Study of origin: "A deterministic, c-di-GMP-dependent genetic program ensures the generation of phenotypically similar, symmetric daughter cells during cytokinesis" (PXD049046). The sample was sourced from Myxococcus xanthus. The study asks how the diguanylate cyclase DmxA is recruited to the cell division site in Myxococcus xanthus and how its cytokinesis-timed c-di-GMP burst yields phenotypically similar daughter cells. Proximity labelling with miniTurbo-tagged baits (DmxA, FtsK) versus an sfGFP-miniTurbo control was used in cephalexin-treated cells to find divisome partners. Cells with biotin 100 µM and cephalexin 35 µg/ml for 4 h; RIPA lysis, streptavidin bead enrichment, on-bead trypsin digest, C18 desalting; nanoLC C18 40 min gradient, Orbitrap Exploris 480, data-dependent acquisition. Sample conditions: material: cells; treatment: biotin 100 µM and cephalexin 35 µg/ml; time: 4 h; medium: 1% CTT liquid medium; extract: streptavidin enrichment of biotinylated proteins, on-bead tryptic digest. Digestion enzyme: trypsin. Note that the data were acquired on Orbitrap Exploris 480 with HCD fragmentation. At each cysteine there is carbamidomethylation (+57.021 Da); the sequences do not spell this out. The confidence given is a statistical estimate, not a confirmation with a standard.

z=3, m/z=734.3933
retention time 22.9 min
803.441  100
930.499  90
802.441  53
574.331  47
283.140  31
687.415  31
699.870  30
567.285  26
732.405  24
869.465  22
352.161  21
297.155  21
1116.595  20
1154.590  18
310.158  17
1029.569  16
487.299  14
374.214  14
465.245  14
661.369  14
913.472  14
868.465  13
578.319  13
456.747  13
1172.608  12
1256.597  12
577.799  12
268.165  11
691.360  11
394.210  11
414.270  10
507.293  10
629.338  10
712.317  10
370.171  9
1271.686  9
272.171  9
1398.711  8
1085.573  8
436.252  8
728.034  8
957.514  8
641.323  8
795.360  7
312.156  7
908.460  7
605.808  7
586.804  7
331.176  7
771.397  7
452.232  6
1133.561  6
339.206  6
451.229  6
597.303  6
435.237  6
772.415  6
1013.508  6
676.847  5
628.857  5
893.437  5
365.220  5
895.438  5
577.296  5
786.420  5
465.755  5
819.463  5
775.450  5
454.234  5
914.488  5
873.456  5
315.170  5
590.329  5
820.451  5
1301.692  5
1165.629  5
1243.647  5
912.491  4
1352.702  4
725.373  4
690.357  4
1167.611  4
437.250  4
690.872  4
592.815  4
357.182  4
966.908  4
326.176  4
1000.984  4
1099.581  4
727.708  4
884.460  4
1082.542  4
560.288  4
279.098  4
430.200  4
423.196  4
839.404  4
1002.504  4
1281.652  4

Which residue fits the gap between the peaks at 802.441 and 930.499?
Taking the difference yields 128.058, in agreement with glutamine (Q), residue mass 128.059.

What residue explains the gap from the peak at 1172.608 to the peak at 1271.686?
The residue mass of valine (V) is 99.068, which matches the gap of 99.078.

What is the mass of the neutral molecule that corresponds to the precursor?
2200.158 Da, which is the difference m/z − 1.00728 multiplied by 3.

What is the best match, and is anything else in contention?
APQPAPVAAPGQSVQDISLQAR (confidence 0.99)

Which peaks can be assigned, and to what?
y(3)	374.214
y(4)	487.299
y(5)	574.331
y(6)	687.415
y(7)	802.441
y(8)	930.499
y(8)^2	465.755
y(9)	1029.569
y(10)	1116.595
y(12)	1301.692
y(13)^2	699.870
b(3)	297.155
b(4)	394.210
b(5)	465.245
b(7)	661.369
b(8)	732.405
b(9)	803.441
b(11)	957.514
b(12)	1085.573
b(13)	1172.608
b(14)	1271.686
y(8)-H2O	912.491
y(8)-NH3	913.472
y(8)-H2O^2	456.747
y(10)-NH3	1099.581
y(13)-H2O^2	690.872
y(13)-NH3^2	691.360
b(9)-NH3	786.420
b(13)-H2O	1154.590
a(5)	437.250
a(9)	775.450
internal-APV	268.165
internal-PGQ	283.140
internal-APVA	339.206
internal-PAPV	365.220
internal-PGQS	370.171
internal-PAPVA	436.252
internal-PAPVAA	507.293
internal-PQPAPV	590.329
internal-PGQSVQ	597.303

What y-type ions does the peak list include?
y3, y4, y5, y6, y7, y8, y9, y10, y12 and y13.

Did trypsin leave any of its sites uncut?
None present.